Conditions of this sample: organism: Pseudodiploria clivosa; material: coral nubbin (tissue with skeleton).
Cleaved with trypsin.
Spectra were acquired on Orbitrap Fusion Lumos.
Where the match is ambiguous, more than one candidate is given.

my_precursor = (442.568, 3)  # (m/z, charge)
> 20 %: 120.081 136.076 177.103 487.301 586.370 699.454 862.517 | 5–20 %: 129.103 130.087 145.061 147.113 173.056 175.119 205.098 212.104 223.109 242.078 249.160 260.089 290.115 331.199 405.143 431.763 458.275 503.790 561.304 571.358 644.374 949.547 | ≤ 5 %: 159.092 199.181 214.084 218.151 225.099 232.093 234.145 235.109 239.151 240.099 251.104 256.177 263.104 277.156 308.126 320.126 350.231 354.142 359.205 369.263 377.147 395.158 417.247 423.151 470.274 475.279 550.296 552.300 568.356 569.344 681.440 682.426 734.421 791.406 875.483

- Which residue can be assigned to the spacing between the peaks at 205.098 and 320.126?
  It works out to 115.028, which fits aspartate (D) (residue mass 115.027).

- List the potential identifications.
  1. GFDGSYLVRPSK [confident, 99%]

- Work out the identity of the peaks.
  177.10 (a2), 120.08 (imm. F), 699.45 (y6), 586.37 (y5), 136.08 (imm. Y), 862.52 (y7), 487.30 (y4), 205.10 (b2), 260.09 (int DGS), 129.10 (y1-H2O), 173.06 (int DG), 331.20 (y3), 223.11 (int SY-CO), 147.11 (y1), 431.76 (y7^2), 503.79 (y9^2), 561.30 (y10^2), 290.12 (int GSY-H2O), 242.08 (int DGS-H2O), 249.16 (int YL-CO), 949.55 (y8), 145.06 (int GS), 130.09 (y1-NH3), 369.26 (int LVR), 475.28 (y8^2), 552.30 (y10-H2O^2), 377.15 (b4), 569.34 (y5-NH3), 251.10 (int SY), 682.43 (y6-NH3), 308.13 (int GSY), 350.23 (y6^2), 423.15 (int DGSY), 568.36 (y5-H2O), 234.15 (y2), 470.27 (y4-NH3), 256.18 (int VR), 263.10 (int FD), 235.11 (int FD-CO), 320.13 (b3), 277.16 (int YL), 681.44 (y6-H2O)

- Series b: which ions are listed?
  b2, b3 and b4.

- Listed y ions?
  y1, y2, y3, y4, y5, y6, y7, y8, y9 and y10.

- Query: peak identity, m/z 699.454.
  Identity of m/z 699.454: y6 - the last 6 residues (LVRPSK), charge 1+.